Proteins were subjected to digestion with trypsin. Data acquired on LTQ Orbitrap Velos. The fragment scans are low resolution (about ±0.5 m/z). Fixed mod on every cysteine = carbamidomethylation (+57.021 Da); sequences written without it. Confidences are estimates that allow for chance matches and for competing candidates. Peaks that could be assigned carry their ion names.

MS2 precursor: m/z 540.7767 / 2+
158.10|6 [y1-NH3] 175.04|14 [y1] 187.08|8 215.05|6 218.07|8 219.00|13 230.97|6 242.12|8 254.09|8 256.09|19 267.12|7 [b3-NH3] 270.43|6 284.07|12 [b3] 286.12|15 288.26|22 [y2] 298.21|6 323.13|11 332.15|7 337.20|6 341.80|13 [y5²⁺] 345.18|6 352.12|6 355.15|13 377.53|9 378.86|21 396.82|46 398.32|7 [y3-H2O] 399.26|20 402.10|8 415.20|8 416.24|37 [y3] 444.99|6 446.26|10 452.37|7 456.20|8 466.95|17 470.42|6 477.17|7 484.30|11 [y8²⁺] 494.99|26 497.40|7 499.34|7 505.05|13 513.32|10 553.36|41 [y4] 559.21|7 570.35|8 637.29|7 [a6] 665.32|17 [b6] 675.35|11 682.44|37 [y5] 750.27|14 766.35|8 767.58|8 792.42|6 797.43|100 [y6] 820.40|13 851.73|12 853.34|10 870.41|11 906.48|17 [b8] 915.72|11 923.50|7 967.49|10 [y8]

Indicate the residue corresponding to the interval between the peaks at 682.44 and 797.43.
Gap: 114.99 | Match: aspartate (D) | Residue mass: 115.03

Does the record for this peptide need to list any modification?
Yes, modified as follows: acetylation on the N-terminus.

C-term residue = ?
R, that is, arginine.

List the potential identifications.
(+42.01)-AGIDEHQIR
Estimated confidence: confident